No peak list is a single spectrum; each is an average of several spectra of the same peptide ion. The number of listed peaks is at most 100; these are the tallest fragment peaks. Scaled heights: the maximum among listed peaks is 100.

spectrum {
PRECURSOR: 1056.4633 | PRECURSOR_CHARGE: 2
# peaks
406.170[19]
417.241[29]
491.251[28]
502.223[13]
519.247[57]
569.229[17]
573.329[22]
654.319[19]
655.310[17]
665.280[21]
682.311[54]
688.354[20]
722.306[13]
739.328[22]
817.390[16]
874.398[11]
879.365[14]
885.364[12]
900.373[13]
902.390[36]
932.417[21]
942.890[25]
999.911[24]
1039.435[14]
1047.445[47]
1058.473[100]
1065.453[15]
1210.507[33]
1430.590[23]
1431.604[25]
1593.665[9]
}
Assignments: 406.170 = int(NAGY), 417.241 = y3, 491.251 = a5, 502.223 = b5-NH3, 519.247 = b5, 573.329 = y5, 654.319 = a6, 665.280 = b6-NH3, 682.311 = b6, 688.354 = y6, 722.306 = b7-NH3, 739.328 = b7, 817.390 = y7, 874.398 = a8, 885.364 = b8-NH3, 902.390 = b8, 932.417 = y8, 942.890 = y16++, 999.911 = y17++, 1047.445 = y9, 1065.453 = b9, 1210.507 = y10, 1430.590 = y12, 1431.604 = y12 isotope, 1593.665 = y13
Putative peptide: INAGYYGYYDDEDGVLER (confidence 0.99)
Modifications: none
Intensity explained: 78%
Bonds covered: 12 of 17
Order taken from the database: A3-Y5, G14-V15, L16-R18

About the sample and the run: Source organism: Zea mays. The fragmentation method was CID.